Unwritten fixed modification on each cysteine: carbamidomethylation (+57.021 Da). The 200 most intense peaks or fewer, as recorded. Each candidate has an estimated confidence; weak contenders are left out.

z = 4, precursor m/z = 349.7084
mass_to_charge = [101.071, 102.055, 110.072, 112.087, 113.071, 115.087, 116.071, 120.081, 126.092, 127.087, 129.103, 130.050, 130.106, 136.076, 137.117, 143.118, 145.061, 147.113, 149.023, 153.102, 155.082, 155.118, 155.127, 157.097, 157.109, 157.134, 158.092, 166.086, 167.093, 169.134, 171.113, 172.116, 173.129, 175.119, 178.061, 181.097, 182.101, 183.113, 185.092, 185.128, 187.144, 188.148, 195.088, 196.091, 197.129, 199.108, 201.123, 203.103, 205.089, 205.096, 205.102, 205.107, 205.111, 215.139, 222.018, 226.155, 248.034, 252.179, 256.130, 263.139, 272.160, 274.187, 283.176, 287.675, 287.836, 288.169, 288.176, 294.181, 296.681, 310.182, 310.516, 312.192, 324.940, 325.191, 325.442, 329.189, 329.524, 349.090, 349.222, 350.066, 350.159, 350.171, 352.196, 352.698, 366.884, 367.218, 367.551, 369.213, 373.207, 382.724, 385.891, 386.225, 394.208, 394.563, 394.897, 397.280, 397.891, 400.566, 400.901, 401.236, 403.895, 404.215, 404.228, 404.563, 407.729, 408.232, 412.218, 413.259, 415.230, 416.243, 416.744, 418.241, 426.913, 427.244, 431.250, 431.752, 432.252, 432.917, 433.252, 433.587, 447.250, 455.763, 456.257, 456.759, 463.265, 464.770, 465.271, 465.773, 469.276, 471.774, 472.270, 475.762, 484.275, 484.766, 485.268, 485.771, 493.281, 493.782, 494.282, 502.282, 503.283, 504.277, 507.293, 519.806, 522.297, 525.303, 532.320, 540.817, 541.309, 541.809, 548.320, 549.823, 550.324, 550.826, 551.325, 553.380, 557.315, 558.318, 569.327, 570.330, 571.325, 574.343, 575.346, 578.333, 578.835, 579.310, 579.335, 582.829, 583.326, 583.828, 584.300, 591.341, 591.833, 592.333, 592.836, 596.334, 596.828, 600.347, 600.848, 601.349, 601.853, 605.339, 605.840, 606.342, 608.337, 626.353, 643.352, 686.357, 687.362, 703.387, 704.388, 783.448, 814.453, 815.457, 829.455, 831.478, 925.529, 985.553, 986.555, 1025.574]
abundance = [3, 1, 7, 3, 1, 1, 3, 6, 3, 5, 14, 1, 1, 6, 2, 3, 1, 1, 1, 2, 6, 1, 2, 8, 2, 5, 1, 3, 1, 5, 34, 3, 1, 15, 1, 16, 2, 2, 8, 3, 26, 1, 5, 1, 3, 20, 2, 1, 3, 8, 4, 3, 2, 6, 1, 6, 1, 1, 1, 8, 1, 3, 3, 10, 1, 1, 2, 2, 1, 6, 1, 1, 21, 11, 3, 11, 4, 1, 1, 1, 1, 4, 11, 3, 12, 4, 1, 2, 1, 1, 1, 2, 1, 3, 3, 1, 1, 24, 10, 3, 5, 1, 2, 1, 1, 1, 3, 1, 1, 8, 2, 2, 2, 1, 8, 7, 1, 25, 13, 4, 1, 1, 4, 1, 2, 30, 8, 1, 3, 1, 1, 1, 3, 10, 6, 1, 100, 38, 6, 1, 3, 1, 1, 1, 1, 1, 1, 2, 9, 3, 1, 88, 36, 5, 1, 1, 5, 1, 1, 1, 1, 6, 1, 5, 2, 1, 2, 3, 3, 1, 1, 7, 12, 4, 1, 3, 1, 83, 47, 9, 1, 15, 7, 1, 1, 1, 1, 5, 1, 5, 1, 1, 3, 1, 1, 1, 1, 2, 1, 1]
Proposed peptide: VPTLGPKEGSRVR (prob. 99%)
PTMs: none; Calculated monoisotopic mass: 1394.7994 Da; Share of listed intensity explained: 80%; Neutral mass: 1394.804 Da; Stretches of unproven order: G9-R11
Identified fragments: y1 at 175.119; y2 at 274.187; y5 at 574.343; y5++ at 287.675; y6 at 703.387; y6++ at 352.196; y7 at 831.478; y7++ at 416.243; y8++ at 464.770; y8+++ at 310.182; y9 at 985.553; y9++ at 493.281; y9+++ at 329.189; y10++ at 549.823; y10+++ at 366.884; y11++ at 600.347; y11+++ at 400.566; y12+++ at 432.917; y12++++ at 324.940; b2 at 197.129; y1-H2O at 157.109; y1-NH3 at 158.092; y3-NH3 at 413.259; y5-NH3 at 557.315; y6-NH3 at 686.357; y7-NH3 at 814.453; y7-NH3++ at 407.729; y8-H2O++ at 455.763; y8-NH3++ at 456.257; y9-H2O++ at 484.275; y9-NH3++ at 484.766; y10-H2O++ at 540.817; y10-NH3++ at 541.309; y11-H2O++ at 591.341; y11-NH3++ at 591.833; b9-H2O++ at 431.250; a2 at 169.134; int GP-CO at 127.087; int LG-CO at 143.118; int GS at 145.061; int GP at 155.082; int LG at 171.113; int PT-H2O at 181.097; int TL-CO at 187.144; int PT at 199.108; int TL at 215.139; int PK at 226.155; int TLG at 272.160; int GPK at 283.176; int PTL-H2O at 294.181; int PTL at 312.192; int PTLG at 369.213; int GPKE at 412.218; imm. E at 102.055; imm. R-NH3 at 112.087; int LG M+1 at 172.116; int PT-H2O M+1 at 182.101; int TL-CO M+1 at 188.148; y5++ M+1 at 288.176; y8+++ M+1 at 310.516; y12++++ M+1 at 325.191; y12++++ M+2 at 325.442; y9+++ M+1 at 329.524; y6++ M+1 at 352.698; y10+++ M+1 at 367.218; y10+++ M+2 at 367.551; y11+++ M+1 at 400.901; y11+++ M+2 at 401.236; y7-NH3++ M+1 at 408.232; y7++ M+1 at 416.744; b9-H2O++ M+1 at 431.752; b9-H2O++ M+2 at 432.252; y12+++ M+1 at 433.252; y12+++ M+2 at 433.587; y8-NH3++ M+1 at 456.759; y8++ M+1 at 465.271; y8++ M+2 at 465.773; y9-NH3++ M+1 at 485.268; y9-NH3++ M+2 at 485.771; y9++ M+1 at 493.782; y9++ M+2 at 494.282; y10-NH3++ M+1 at 541.809; y10++ M+1 at 550.324; y10++ M+2 at 550.826; y10++ M+3 at 551.325; y5-NH3 M+1 at 558.318; y5 M+1 at 575.346; y11-NH3++ M+1 at 592.333; y11-NH3++ M+2 at 592.836; y11++ M+1 at 600.848; y11++ M+2 at 601.349; y11++ M+3 at 601.853; y6-NH3 M+1 at 687.362; y6 M+1 at 704.388; y7-NH3 M+1 at 815.457; y9 M+1 at 986.555

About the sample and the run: The sample analysed here came from Homo sapiens. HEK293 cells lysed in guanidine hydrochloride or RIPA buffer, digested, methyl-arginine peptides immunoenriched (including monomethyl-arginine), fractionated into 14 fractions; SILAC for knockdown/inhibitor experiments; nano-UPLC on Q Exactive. Conditions of this sample: strain: HEK293; material: cells; method: SILAC labelling; fraction: 01. Precursor fragmentation: HCD.